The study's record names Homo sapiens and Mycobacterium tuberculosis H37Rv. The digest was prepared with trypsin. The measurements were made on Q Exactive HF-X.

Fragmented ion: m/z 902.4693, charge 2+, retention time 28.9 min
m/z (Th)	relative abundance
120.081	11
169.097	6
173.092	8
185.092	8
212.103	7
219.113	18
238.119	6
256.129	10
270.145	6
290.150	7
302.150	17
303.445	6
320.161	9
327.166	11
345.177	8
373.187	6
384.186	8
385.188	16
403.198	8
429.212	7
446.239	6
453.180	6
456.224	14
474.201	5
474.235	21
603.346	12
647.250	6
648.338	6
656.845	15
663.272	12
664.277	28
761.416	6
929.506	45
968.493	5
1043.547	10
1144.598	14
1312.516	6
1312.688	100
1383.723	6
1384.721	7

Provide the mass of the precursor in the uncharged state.
It is 1802.924 Da, since (m/z − 1.00728) × 2 gives that value.

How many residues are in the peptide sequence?
It has 19 residues.

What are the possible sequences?
FATTAPATNPASASAVQAK (prob. 0.99)

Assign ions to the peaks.
120.081 imm F
169.097 internal AP
173.092 internal AT
212.103 internal NP
219.113 b2
238.119 internal PAS-H2O
256.129 internal PAS
270.145 internal TAP
302.150 b3-H2O
320.161 b3
327.166 internal PASA
345.177 internal ATTA
384.186 internal PATN
403.198 b4-H2O
474.235 b5-H2O
603.346 y6
648.338 y14-NH3^2
656.845 y14^2
761.416 y8
929.506 y10
1043.547 y11
1144.598 y12
1312.688 y14
1383.723 y15
1384.721 y15 13C

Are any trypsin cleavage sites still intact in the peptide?
Missed sites: 0.

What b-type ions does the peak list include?
b2 and b3.